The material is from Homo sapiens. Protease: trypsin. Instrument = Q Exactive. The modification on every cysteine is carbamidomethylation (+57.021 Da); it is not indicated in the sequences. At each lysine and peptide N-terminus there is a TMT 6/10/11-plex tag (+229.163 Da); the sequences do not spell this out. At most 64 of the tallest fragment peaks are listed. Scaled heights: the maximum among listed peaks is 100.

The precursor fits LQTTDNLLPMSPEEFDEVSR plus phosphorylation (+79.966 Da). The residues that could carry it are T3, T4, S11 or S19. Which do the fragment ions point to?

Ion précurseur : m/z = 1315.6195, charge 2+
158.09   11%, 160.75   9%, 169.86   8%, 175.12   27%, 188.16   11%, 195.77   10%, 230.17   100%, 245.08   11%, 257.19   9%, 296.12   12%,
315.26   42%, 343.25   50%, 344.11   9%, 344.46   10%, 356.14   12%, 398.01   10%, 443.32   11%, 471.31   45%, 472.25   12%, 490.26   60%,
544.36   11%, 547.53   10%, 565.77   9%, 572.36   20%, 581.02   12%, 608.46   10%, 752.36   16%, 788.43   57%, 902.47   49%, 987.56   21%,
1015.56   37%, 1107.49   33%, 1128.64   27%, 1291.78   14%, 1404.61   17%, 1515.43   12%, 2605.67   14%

ion(s): b5+ at 788.43, b6+ at 902.47 and b7+ at 1015.56 | fits: S11 | does not fit: T4. Supporting ion data: b5+ at 788.43, b6+ at 902.47 and b7+ at 1015.56. Fit: S11, not T3. Evidence: y4+ at 490.26, y6+ at 752.36 and y9+ at 1107.49. Fits S11. Does not fit S19. The modification is on S11: LQTTDNLLPMS[+79.9663]PEEFDEVSR.

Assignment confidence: very strong
What each peak is:
230.17: intact tag
490.26: y4+
788.43: b5+
343.25: b1+
902.47: b6+
471.31: b2+
315.26: a1+
1015.56: b7+
1107.49: y9+
1128.64: b8+
175.12: y1+
987.56: a7+
572.36: b3+
1404.61: y12-H3PO4+
752.36: y6+
356.14: PEE internal
472.25: y4-H2O+
158.09: y1-NH3+
544.36: a3+
245.08: DE internal
443.32: a2+